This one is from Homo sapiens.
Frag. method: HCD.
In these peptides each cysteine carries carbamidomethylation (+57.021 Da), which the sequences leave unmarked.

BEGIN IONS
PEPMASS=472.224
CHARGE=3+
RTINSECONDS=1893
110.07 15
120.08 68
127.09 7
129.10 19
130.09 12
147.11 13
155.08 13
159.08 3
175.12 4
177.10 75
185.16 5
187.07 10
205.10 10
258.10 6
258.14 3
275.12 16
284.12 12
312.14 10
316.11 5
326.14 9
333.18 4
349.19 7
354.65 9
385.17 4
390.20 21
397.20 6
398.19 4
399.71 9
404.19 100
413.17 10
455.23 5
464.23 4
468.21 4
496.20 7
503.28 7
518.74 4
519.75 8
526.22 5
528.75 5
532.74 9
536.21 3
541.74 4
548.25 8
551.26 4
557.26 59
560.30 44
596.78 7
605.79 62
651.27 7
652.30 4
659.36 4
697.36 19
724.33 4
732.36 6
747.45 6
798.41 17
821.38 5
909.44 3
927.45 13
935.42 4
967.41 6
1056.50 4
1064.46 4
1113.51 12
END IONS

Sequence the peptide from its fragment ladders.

The precursor's neutral mass is 1413.650 Da, given m/z 472.224 and charge 3+.

The y-ion series, read from the C-terminus, with a start of 19.018 (water plus a proton):
y1 147.11: +128.09 = K
y ion 333.18: +186.07 = perhaps W, or A + D, or E + G (order unknown)
y ion 390.20: +57.02 = G
y ion 503.28: +113.08 = L/I
y ion 560.30: +57.02 = G
y ion 697.36: +137.06 = H
y ion 798.41: +101.05 = T
y ion 927.45: +129.04 = E
y ion 1056.50: +129.05 = E
y ion 1113.51: +57.01 = G
Subtract the last y ion from the whole peptide (MH+): 301.15 = an open gap

These singly charged ions give only part of the sequence: <301.15>GEETHGLG<186.07>K. Leu and Ile weigh the same, so both are written L.

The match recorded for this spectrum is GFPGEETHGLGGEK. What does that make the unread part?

- GFP: calculated 301.143, observed 301.15
- GE: calculated 186.064, observed 186.07
Total: 1413.652 Da calculated, 1413.650 Da from the precursor.

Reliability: 99%
What each peak is: H immonium (110.07), F immonium (120.08), int. PG-CO (127.09), y1-H2O (129.10), y1-NH3 (130.09), y1 (147.11), int. PG (155.08), int. GE-CO (159.08), a2 (177.10), int. GE (187.07), b2 (205.10), y2-H2O (258.14), int. PGE (284.12), int. GEE (316.11), y3 (333.18), y7 2+ (349.19), y4 (390.20), y8 2+ (399.71), y12 3+ (404.19), int. PGEE (413.17), y9-H2O 2+ (455.23), y9 2+ (464.23), y5 (503.28), y10-H2O 2+ (519.75), y10 2+ (528.75), y11-H2O 2+ (548.25), y11 2+ (557.26), y6 (560.30), y12-H2O 2+ (596.78), y12 2+ (605.79), int. PGEETH (651.27), y7 (697.36), y8 (798.41), y9-H2O (909.44), y9 (927.45), y10 (1056.50), y11 (1113.51)